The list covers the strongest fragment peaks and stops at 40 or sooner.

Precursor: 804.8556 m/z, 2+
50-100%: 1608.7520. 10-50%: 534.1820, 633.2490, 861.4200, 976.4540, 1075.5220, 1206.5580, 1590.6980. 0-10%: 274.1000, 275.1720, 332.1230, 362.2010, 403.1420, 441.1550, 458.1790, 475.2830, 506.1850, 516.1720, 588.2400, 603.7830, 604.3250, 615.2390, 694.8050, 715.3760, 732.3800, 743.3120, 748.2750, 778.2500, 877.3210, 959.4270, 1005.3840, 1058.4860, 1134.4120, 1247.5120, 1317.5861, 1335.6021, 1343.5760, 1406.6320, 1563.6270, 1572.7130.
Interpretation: DSAEMVDEQELSQK (high)
Mods: none; Molecular formula: C64H105N17O29S; Backbone bonds with an ion: 11 of 13; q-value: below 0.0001; From protein: SUI1 domain-containing protein (PDIGIT_LOCUS6971, A0A9W4XJ72); Order not shown by the fragments: D1-S2, Q13-K14
Interpreted peaks: y8 (976.4540), y9 (1075.5220), y10 (1206.5580), b6 (633.2490), y7 (861.4200), b5 (534.1820), y3 (362.2010), y6 (732.3800), y11 (1335.6021), b4 (403.1420), y5 (604.3250), y12 (1406.6320), y4 (475.2830), b6-H2O (615.2390), b11 (1247.5120), b7 (748.2750), y12-H2O 2+ (694.8050), b10 (1134.4120), y10 2+ (603.7830), a5 (506.1850), b3 (274.1000), b8 (877.3210), internal AEM (332.1230), b5-H2O (516.1720), y2 (275.1720), b9 (1005.3840), y11-H2O (1317.5861), y9-NH3 (1058.4860), y8-NH3 (959.4270)

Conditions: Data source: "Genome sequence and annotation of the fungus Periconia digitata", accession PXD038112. The sample originates from Periconia digitata. Recorded for this sample: strain: Y3 (CNCM I-4278); material: mycelium. Proteolysis was carried out with trypsin. Acquisition instrument: timsTOF Pro.